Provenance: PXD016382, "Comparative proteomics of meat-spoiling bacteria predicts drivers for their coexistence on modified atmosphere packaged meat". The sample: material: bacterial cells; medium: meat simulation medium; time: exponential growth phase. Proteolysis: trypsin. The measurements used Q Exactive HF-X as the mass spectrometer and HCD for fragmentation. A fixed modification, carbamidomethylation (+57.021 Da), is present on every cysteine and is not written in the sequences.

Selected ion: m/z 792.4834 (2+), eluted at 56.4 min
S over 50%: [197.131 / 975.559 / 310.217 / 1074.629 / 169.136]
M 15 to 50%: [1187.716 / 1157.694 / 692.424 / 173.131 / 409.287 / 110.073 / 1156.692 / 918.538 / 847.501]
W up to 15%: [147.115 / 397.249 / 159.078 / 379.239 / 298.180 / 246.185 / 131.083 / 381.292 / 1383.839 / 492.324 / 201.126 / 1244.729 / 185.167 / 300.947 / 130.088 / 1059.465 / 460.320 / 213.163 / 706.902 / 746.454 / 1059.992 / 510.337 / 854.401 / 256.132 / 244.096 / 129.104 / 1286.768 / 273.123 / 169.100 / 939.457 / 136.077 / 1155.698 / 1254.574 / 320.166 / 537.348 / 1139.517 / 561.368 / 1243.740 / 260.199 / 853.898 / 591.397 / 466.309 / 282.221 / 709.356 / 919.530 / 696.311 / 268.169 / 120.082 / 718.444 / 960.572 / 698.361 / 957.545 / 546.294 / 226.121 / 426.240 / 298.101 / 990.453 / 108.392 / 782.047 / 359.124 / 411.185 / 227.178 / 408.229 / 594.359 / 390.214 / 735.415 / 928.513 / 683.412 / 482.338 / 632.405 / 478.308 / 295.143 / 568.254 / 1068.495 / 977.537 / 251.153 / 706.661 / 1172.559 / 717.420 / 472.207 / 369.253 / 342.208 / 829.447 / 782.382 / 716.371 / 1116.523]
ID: SIPVIVGATNATSLIK
Posterior probability: 0.99
Modifications: none
Elemental formula: C71H126N18O22
Backbone bonds with an ion: 13 of 15
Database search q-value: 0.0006
Protein match: Pyruvate kinase (pyk, A0A2R8A0K1)
Order taken from the database: S1-I2, S13-L14
Interpreted peaks:
  129.104 y1-H2O
  130.088 y1-NH3
  147.115 y1
  169.136 int. PV-CO
  173.131 a2
  185.167 int. VI-CO
  197.131 int. PV
  201.126 b2
  213.163 int. VI
  227.178 int. LI
  260.199 y2
  298.180 b3
  310.217 int. IPV
  369.253 a4
  379.239 b4-H2O
  397.249 b4
  409.287 int. PVIV
  460.320 y4
  466.309 int. PVIVG
  482.338 a5
  492.324 b5-H2O
  510.337 b5
  537.348 int. PVIVGA
  561.368 y5
  591.397 b6-H2O
  594.359 y12^2+
  632.405 y6
  683.412 y14-H2O^2+
  692.424 y14^2+
  746.454 y7
  847.501 y8
  918.538 y9
  957.545 y10-H2O
  975.559 y10
  1074.629 y11
  1187.716 y12
  1383.839 y14